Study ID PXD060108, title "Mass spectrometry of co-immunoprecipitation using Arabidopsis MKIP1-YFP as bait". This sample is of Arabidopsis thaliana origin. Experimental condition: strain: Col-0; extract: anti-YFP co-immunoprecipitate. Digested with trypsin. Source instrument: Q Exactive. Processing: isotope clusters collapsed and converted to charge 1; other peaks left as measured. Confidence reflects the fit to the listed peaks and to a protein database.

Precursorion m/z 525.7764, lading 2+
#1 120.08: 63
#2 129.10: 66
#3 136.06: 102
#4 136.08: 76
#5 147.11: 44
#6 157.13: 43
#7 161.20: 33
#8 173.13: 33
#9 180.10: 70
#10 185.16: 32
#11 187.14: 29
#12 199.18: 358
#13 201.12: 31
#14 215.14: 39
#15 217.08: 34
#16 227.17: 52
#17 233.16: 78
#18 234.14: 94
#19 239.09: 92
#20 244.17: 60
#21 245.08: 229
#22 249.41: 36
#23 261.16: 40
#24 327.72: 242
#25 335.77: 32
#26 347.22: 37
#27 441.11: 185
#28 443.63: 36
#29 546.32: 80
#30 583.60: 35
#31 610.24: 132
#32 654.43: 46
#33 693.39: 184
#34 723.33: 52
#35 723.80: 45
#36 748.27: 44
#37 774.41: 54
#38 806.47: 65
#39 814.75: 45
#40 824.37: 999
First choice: DELFAQISK
Confidence in the match: 0.99
Other contenders: -
Calculated mass: 1049.5393 Da
Bonds covered: 6 of 8
Order taken from the database: D1-E2, A5-Q6
Annotated peaks: imm. F 120.08; y1-H2O 129.10; y1 147.11; a2 217.08; y2 234.14; b2 245.08; y3 347.22; y5 546.32; y6 693.39; y7 806.47